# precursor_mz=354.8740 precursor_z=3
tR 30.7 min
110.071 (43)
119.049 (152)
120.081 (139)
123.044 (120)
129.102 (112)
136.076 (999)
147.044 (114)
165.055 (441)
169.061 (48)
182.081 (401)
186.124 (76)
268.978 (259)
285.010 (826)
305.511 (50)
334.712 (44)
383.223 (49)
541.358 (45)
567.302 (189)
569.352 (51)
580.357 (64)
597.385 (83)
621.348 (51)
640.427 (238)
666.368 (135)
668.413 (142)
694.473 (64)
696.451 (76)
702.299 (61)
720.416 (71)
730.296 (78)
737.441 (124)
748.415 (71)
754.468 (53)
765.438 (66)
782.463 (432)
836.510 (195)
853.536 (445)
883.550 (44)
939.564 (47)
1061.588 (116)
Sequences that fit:
#1 GQKRVVNVY (confidence 99%)
Modifications: none
Calculated monoisotopic mass: 1061.5982 Da
Error: +1.9 ppm
Bonds covered: 4 of 8
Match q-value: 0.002
Protein match: TATA-binding protein-associated factor 172 (BTAF1, O14981)
Residues: 1744-1752
Observed mass: 1061.600 Da
Peaks accounted for:
y1 +Y: 182.081
b5: 569.352
b6²⁺ +V: 334.712
b7 +N: 782.463
b2-NH3: 169.061
b7-NH3: 765.438
b7-NH3²⁺: 383.223
a5: 541.358
a7: 754.468
Imm-Y: 136.076

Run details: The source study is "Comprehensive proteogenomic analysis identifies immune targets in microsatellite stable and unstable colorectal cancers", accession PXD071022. Derived from Homo sapiens. Recorded for this sample: material: primary tumor tissue (colon); clinical group: colorectal adenocarcinoma; extract: HLA class I peptides (W6/32 immunoprecipitation). Protease digestion: not performed. The spectra were recorded on Orbitrap Ascend.